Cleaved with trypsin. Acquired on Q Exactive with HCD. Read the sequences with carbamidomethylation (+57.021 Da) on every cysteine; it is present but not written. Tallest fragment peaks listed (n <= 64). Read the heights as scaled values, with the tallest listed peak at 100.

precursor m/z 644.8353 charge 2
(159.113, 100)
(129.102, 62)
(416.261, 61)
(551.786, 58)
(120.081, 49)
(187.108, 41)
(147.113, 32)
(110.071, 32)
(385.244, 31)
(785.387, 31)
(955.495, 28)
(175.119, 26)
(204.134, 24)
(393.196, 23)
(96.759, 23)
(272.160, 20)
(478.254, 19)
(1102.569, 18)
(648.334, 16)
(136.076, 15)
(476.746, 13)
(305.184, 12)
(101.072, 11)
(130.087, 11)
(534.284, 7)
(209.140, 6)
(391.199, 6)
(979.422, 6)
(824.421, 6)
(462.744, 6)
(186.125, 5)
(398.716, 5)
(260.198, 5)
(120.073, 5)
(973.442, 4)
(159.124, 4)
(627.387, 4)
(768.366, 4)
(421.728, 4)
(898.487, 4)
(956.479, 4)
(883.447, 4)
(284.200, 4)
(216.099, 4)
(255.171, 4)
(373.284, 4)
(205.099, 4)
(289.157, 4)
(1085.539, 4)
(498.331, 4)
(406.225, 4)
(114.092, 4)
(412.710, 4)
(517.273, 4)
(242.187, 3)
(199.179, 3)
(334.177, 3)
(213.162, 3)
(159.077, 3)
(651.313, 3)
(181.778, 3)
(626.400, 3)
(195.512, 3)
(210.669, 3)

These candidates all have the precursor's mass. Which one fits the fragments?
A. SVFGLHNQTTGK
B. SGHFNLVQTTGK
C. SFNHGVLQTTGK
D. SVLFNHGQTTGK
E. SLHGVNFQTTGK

A: SVFGLHNQTTGK. How many b and y ions does each candidate match? 18 for A, 7 for B, 7 for C, 10 for D and 7 for E.

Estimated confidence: near certain
What each peak is:
159.113 → a2
129.102 → y1-H2O
551.786 → y10²⁺
120.081 → immonium F
187.108 → b2
147.113 → y1
110.071 → immonium H
785.387 → y7
955.495 → y9
204.134 → y2
393.196 → y7²⁺
478.254 → y9²⁺
1102.569 → y10
648.334 → y6
305.184 → y3
101.072 → immonium Q
130.087 → y1-NH3
534.284 → y5
391.199 → b4
186.125 → y2-H2O
768.366 → y7-NH3
898.487 → y8
883.447 → b8
205.099 → internal FG
1085.539 → b10
406.225 → y4
334.177 → b3
159.077 → internal TG